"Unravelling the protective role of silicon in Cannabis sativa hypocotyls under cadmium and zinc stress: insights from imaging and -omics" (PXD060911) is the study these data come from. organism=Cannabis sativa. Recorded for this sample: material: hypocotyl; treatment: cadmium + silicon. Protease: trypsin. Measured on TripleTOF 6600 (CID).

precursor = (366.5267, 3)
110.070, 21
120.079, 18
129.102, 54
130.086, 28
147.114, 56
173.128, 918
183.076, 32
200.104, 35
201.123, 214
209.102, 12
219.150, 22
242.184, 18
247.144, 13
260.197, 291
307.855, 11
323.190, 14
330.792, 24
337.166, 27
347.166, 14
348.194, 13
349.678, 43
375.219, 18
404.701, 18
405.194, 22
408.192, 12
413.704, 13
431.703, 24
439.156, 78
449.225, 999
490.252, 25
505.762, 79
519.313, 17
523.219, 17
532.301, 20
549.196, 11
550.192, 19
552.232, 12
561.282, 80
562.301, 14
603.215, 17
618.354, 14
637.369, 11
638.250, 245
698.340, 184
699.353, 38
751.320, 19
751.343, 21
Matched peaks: {"H immonium": 110.070, "y1-H2O": 129.102, "y1-NH3": 130.086, "y1": 147.114, "a2": 173.128, "int. AQ": 200.104, "b2": 201.123, "int. HA": 209.102, "y2-H2O": 242.184, "y2": 260.197, "y6++": 349.678, "y3": 375.219, "y7-H2O++": 404.701, "y7-NH3++": 405.194, "y7++": 413.704, "int. HADD": 439.156, "y8++": 449.225, "y4": 490.252, "y9++": 505.762, "y5": 561.282, "y6": 698.340}
Ranking: {"SLAQHADDLK": 0.99}
Molecular formula: C46H76N14O17
Theoretical neutral mass: 1096.5513 Da
Precursor error: +6.4 ppm
Intensity explained: 82%
Bonds covered: 9 of 9
Observed mass: 1096.558 Da